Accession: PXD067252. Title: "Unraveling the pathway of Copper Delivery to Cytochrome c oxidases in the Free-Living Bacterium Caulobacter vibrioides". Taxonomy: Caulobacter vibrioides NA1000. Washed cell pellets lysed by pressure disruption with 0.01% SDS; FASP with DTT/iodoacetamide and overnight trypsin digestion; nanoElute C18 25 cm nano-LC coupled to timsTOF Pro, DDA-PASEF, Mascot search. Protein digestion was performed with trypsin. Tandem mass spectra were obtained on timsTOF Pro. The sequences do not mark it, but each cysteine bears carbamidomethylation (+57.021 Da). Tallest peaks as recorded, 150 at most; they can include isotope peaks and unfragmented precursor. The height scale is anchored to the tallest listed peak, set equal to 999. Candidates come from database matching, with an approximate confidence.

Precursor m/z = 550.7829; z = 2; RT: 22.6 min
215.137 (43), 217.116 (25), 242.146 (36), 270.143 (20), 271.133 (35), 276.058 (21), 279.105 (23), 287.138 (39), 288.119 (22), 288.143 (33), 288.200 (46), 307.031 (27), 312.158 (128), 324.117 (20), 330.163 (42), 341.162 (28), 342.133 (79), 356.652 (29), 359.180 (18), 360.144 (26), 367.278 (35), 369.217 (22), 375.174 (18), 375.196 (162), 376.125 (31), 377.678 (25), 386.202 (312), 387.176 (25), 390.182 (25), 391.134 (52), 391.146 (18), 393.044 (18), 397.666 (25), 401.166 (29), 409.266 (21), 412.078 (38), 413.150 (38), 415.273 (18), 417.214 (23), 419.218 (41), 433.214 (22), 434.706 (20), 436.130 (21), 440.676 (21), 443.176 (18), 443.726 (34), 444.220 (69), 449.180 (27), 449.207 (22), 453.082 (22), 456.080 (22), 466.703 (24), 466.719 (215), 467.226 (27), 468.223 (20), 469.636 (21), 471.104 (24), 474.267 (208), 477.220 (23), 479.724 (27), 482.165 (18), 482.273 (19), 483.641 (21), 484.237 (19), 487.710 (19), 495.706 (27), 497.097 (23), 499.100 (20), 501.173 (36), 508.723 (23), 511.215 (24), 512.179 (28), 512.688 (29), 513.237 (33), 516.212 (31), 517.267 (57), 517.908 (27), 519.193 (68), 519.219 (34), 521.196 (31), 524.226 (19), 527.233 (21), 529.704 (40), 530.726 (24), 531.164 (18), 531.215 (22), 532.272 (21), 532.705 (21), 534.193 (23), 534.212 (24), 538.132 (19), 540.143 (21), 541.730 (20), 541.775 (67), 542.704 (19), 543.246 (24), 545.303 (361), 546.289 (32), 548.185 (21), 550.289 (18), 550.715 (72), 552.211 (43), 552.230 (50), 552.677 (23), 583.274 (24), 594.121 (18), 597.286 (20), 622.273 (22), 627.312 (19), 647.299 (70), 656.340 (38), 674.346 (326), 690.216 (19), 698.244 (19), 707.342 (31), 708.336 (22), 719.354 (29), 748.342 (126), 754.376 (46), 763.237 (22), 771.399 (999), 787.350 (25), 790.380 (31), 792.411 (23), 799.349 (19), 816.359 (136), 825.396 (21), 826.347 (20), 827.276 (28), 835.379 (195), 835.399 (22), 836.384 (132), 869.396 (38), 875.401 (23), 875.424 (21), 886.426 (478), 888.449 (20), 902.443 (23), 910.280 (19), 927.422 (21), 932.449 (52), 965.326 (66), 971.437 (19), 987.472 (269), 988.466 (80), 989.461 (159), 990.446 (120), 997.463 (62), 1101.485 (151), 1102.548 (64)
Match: ITDPEAVAER
Confidence: 99%
Modifications: none
Precursor mass error: +0.3 ppm
Matched intensity: 43%
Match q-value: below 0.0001
Order taken from the database: A8-R10
Ions assigned: 375.196 (y3+) | 474.267 (y4+) | 545.303 (y5+) | 674.346 (y6+) | 771.399 (y7+) | 386.202 (y7++) | 886.426 (y8+) | 987.472 (y9+) | 215.137 (b2+) | 330.163 (b3+) | 287.138 (y2-NH3+) | 656.340 (y6-H2O+) | 754.376 (y7-NH3+) | 869.396 (y8-NH3+) | 312.158 (b3-H2O+) | 541.775 (precursor-H2O++) | 443.176 (int(TDPE)) | 597.286 (int(PEAVAE))